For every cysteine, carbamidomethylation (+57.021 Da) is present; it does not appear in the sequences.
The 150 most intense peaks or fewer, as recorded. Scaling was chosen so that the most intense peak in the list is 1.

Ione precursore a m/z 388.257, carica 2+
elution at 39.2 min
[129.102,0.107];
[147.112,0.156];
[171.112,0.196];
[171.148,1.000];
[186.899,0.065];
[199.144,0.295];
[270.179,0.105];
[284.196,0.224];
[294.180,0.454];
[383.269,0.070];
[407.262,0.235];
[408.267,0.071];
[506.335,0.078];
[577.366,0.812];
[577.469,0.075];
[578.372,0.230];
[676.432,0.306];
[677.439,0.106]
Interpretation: VVAVLFK
Reliability: very high
Mods: none
Calculated mass: 774.5004 Da
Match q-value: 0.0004
Species: Caenorhabditis elegans
Fragment annotation: [(147.112, "y1"), (294.180, "y2"), (407.262, "y3"), (506.335, "y4"), (577.366, "y5"), (676.432, "y6"), (199.144, "b2"), (270.179, "b3"), (129.102, "y1-H2O"), (171.148, "a2"), (171.112, "int(VA)"), (284.196, "int(AVL)"), (408.267, "y3 isotope"), (578.372, "y5 isotope"), (677.439, "y6 isotope")]

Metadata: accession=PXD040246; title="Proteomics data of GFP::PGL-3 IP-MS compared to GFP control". The sample under study is from Caenorhabditis elegans. Experimental condition: material: embryos; treatment: heat stress (26 °C); extract: GFP-Trap immunoprecipitation. The enzyme used for digestion was trypsin. Instrument: Orbitrap Exploris 480; fragmentation: HCD.